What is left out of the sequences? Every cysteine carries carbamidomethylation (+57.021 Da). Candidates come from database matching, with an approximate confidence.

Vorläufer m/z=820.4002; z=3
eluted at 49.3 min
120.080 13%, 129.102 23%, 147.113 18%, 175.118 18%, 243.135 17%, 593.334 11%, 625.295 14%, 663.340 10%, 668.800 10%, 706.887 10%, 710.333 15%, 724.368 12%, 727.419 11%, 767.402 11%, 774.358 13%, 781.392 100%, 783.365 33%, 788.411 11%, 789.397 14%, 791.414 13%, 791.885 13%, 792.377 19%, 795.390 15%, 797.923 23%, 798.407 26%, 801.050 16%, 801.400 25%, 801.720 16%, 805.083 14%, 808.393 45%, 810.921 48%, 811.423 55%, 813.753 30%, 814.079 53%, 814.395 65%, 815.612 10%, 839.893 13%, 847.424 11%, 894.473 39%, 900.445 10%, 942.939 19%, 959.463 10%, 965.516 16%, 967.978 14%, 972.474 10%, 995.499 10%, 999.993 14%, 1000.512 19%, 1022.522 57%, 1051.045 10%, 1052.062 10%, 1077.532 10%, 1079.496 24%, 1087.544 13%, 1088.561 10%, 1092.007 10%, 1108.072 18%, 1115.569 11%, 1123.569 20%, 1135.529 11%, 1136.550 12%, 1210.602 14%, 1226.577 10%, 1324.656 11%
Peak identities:
- 781.392: y7
- 814.395: parent-H2O^3
- 1022.522: y10
- 894.473: y8
- 783.365: b14^2
- 129.102: y1-H2O
- 1123.569: y11
- 147.113: y1
- 243.135: b2
- 965.516: y9
- 710.333: b12-H2O^2
- 1210.602: y12
- 625.295: b10^2
- 120.080: immonium F
- 839.893: b15^2
- 774.358: b14-H2O^2
- 724.368: y6
- 1324.656: y13
- 593.334: y5
- 1135.529: b9
- 668.800: b11^2
- 1092.007: b20-NH3^2
Best candidate: IEKMFEEDINSTGALGMDAFIK
Reliability: near certain, 99%
Not ruled out: nothing close
Modified residues: none
Chemical formula: C108H171N25O36S2
Theoretical neutral mass: 2458.1760 Da
Precursor error: +1.1 ppm
Share of listed intensity explained: 42%
Bonds covered: 11 of 21

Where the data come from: The sample: run type: standard. The fragmentation method was HCD. The peptides are synthetic standards.